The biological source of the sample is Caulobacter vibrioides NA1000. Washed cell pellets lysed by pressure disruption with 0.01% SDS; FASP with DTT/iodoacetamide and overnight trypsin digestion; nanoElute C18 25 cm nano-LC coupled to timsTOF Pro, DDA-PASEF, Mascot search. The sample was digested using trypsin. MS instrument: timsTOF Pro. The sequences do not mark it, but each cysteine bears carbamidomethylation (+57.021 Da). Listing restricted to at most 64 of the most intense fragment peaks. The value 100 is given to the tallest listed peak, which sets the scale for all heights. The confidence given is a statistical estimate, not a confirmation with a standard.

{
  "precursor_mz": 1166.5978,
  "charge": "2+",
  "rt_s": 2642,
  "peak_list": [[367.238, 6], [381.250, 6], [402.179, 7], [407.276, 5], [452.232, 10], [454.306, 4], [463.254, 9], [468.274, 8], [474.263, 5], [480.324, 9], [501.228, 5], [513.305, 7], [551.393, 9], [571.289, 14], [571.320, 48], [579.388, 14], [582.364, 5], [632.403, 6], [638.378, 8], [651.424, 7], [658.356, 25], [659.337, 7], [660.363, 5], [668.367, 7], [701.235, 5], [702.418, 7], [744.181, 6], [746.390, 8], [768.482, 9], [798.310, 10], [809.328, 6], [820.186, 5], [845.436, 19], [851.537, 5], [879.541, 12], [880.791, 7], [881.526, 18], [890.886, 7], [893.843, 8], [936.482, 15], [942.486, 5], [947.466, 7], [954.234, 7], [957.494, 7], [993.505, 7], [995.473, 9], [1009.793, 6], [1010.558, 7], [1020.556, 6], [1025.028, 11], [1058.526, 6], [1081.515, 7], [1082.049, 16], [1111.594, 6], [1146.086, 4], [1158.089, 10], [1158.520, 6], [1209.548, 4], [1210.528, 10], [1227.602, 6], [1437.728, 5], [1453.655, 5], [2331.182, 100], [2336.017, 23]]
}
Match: GIPVIVATQMLESM(ox)TSSPTPTR 0.90
Chemical formula: C99H170N26O34S2
Error: -0.2 ppm
Cleavages seen: 9 of 21
Protein match: Pyruvate kinase (CCNA_02130, A0A0H3C915)
Protein positions: 268-289
Organism: Caulobacter vibrioides
Peak labels: 367.238 (b4), 474.263 (y4), 480.324 (b5), 551.393 (a6), 571.320 (y5), 579.388 (b6), 632.403 (b7-H2O), 658.356 (y6), 851.537 (a9), 879.541 (b9), 1010.558 (b10), 1158.089 (prec-NH3²⁺), 1209.548 (y11), 1453.655 (y13)